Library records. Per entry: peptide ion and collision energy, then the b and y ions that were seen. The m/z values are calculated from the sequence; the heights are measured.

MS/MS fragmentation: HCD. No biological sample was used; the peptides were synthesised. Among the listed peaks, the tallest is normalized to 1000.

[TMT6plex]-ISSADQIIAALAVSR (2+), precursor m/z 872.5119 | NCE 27
  (175.119 260) (y1)
  (262.151 120) (y2)
  (343.254 1000) (b1)
  (361.219 90) (y3)
  (430.286 240) (b2)
  (432.257 130) (y4)
  (517.318 130) (b3)
  (545.341 70) (y5)
  (588.355 160) (b4)
  (616.378 90) (y6)
  (687.415 200) (y7)
  (703.382 850) (b5)
  (800.499 180) (y8)
  (831.441 100) (b6)
  (913.583 110) (y9)
  (944.525 200) (b7)
  (1041.641 670) (y10)
  (1057.609 110) (b8)
  (1128.646 80) (b9)
  (1156.668 80) (y11)
  (1199.683 80) (b10)
  (1227.706 80) (y12)
  (1314.738 80) (y13)
  (1401.770 320) (y14)

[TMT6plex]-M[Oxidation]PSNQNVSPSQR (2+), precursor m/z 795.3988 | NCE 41
  (175.119 450) (y1)
  (303.178 100) (y2)
  (377.206 270) (b1)
  (487.262 380) (y4)
  (574.294 280) (y5)
  (673.363 130) (y6)
  (675.333 30) (b4)
  (787.406 160) (y7)
  (915.464 100) (y8)
  (1029.507 160) (y9)
  (1116.539 150) (y10)
  (1213.592 1000) (y11)

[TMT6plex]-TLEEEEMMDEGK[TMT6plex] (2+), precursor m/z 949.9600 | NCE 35
  (331.218 680) (b1)
  (376.276 260) (y1)
  (433.297 790) (y2)
  (444.302 380) (b2)
  (562.340 1000) (y3)
  (573.345 630) (b3)
  (677.367 380) (y4)
  (702.387 480) (b4)
  (808.407 360) (y5)
  (831.430 450) (b5)
  (939.448 380) (y6)
  (960.472 730) (b6)
  (1068.490 320) (y7)
  (1091.513 520) (b7)
  (1197.533 330) (y8)
  (1222.553 180) (b8)
  (1326.575 350) (y9)
  (1337.580 710) (b9)
  (1455.618 300) (y10)
  (1466.623 290) (b10)
  (1523.644 100) (b11)
  (1568.702 330) (y11)

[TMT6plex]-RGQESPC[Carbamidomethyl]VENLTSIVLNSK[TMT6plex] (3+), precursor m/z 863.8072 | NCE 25
  (376.276 286) (y1)
  (463.308 286) (y2)
  (577.351 571) (y3)
  (690.435 714) (y4)
  (693.835 143) (b10++)
  (750.377 428) (b11++)
  (789.503 571) (y5)
  (800.901 428) (b12++)
  (844.417 428) (b13++)
  (900.959 1000) (b14++)
  (950.493 1000) (b15++)
  (989.619 286) (y7)
  (1007.035 571) (b16++)
  (1064.057 286) (b17++)
  (1090.667 286) (y8)
  (1107.573 286) (b18++)

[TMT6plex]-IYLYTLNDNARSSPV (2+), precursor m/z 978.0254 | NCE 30
  (215.139 340) (y2)
  (302.171 40) (y3)
  (343.254 1000) (b1)
  (506.318 620) (b2)
  (545.304 50) (y5)
  (616.341 70) (y6)
  (619.402 610) (b3)
  (730.384 750) (y7)
  (782.465 360) (b4)
  (783.927 270) (b11++)
  (827.444 110) (b12++)
  (845.411 80) (y8)
  (870.960 330) (b13++)
  (883.513 240) (b5)
  (919.486 30) (b14++)
  (959.454 220) (y9)
  (996.597 120) (b6)
  (1072.538 140) (y10)
  (1110.640 70) (b7)
  (1173.586 320) (y11)
  (1225.667 290) (b8)
  (1336.649 360) (y12)
  (1339.710 30) (b9)
  (1410.747 30) (b10)
  (1449.733 190) (y13)
  (1612.797 340) (y14)

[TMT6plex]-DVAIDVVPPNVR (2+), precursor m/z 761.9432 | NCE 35
  (175.119 300) (y1)
  (274.187 70) (y2)
  (345.197 820) (b1)
  (388.230 10) (y3)
  (444.266 420) (b2)
  (485.283 70) (y4)
  (515.303 540) (b3)
  (540.314 20) (y10++)
  (582.336 700) (y5)
  (628.387 220) (b4)
  (681.404 160) (y6)
  (743.414 1000) (b5)
  (780.473 630) (y7)
  (842.482 460) (b6)
  (895.500 240) (y8)
  (941.551 400) (b7)
  (1008.584 130) (y9)
  (1079.621 230) (y10)
  (1178.689 190) (y11)

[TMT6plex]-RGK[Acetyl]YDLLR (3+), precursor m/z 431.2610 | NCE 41
  (175.119 470) (y1)
  (193.639 30) (b1++)
  (222.150 10) (b2++)
  (288.203 100) (y2)
  (307.203 30) (b3++)
  (386.271 20) (b1)
  (388.734 50) (b4++)
  (401.287 330) (y3)
  (443.293 530) (b2)
  (446.248 1000) (b5++)
  (502.790 40) (b6++)
  (516.314 210) (y4)
  (559.332 10) (b7++)
  (679.377 100) (y5)
  (849.483 20) (y6)
  (891.489 70) (b5)
  (906.504 50) (y7)

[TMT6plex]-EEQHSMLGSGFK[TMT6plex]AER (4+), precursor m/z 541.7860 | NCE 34
  (175.119 326) (y1)
  (359.213 71) (b1)
  (377.190 510) (b4++)
  (420.706 745) (b5++)
  (468.777 51) (y6++)
  (486.226 153) (b6++)
  (488.255 286) (b2)
  (512.293 153) (y7++)
  (516.943 163) (y12+++)
  (540.804 1000) (y8++)
  (571.279 41) (b8++)
  (597.346 857) (y9++)
  (616.314 806) (b3)
  (662.866 827) (y10++)
  (664.008 102) (b14+++)
  (706.382 990) (y11++)
  (753.373 51) (b4)
  (774.911 51) (y12++)

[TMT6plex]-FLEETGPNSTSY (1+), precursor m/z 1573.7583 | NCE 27
  (377.239 140) (b1)
  (490.323 200) (b2)
  (619.365 480) (b3)
  (668.289 120) (y6)
  (725.310 110) (y7)
  (748.408 770) (b4)
  (826.358 120) (y8)
  (849.456 1000) (b5)
  (906.477 780) (b6)
  (955.400 50) (y9)
  (1003.530 50) (b7)
  (1084.443 40) (y10)
  (1117.573 360) (b8)
  (1197.527 70) (y11)
  (1204.605 350) (b9)
  (1305.652 450) (b10)
  (1392.684 400) (b11)

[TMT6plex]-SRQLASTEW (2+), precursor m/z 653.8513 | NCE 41
  (205.097 1000) (y1)
  (357.727 258) (b4++)
  (393.245 516) (b5++)
  (436.761 709) (b6++)
  (487.285 290) (b7++)
  (551.806 516) (b8++)
  (601.362 258) (b3)
  (714.446 258) (b4)
  (785.483 290) (b5)
  (872.515 452) (b6)
  (973.563 226) (b7)
  (1102.605 355) (b8)

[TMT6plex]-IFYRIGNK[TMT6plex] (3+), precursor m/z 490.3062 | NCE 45
  (343.254 880) (b1)
  (376.276 330) (y1)
  (405.247 100) (b4++)
  (408.766 20) (y5++)
  (490.323 1000) (b2)
  (547.340 710) (y3)
  (563.832 80) (y7++)
  (653.386 260) (b3)
  (660.424 280) (y4)
  (816.525 10) (y5)
  (979.589 10) (y6)
  (1093.636 10) (b7)
  (1126.657 20) (y7)

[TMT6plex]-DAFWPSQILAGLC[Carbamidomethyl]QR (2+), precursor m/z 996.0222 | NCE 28
  (345.197 250) (b1)
  (416.234 250) (b2)
  (563.303 750) (b3)
  (749.382 1000) (b4)
  (1242.662 750) (y11)